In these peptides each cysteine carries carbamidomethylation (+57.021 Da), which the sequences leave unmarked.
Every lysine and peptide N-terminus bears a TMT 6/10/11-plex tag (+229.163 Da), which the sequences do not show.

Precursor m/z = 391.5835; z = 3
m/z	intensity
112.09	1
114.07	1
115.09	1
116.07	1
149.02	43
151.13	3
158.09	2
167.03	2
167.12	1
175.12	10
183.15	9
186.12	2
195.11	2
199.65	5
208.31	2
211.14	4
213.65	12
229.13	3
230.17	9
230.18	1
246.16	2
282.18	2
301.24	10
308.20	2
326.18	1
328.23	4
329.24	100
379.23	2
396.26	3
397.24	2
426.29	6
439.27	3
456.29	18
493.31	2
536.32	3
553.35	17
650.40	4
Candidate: VPPPPPIAR
ID confidence: very high, 99%
Could also be: nothing close
Mods: only the fixed ones; Formula: C53[13C]4H94N13[15N]O12; Intensity explained: 71%; Cleavages seen: 7 of 8; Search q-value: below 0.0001; Protein: Heterogeneous nuclear ribonucleoproteins C1/C2 (HNRNPC, P07910); Protein positions: 143-151; Observed mass: 1171.729 Da; Order not shown by the fragments: P6-I7
Peak labels:
ion	m/z
imm(R-NH3)	112.09
y1-NH3	158.09
int PP-CO	167.12
y1	175.12
int PI-CO	183.15
int PP	195.11
int PI	211.14
y2-NH3	229.13
tag ion	230.17
y2	246.16
int PIA	282.18
a1	301.24
int PPI	308.20
b1	329.24
int PPIA	379.23
b2	426.29
y4-NH3	439.27
y4	456.29
y5-NH3	536.32
y5	553.35
y6	650.40

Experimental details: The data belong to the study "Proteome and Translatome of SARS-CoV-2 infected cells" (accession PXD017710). Species: Homo sapiens. Sample conditions: run type: fraction series; material: cells; fraction: 6. Digest: trypsin. The fragmentation method was HCD, and the measurements were made on Q Exactive HF.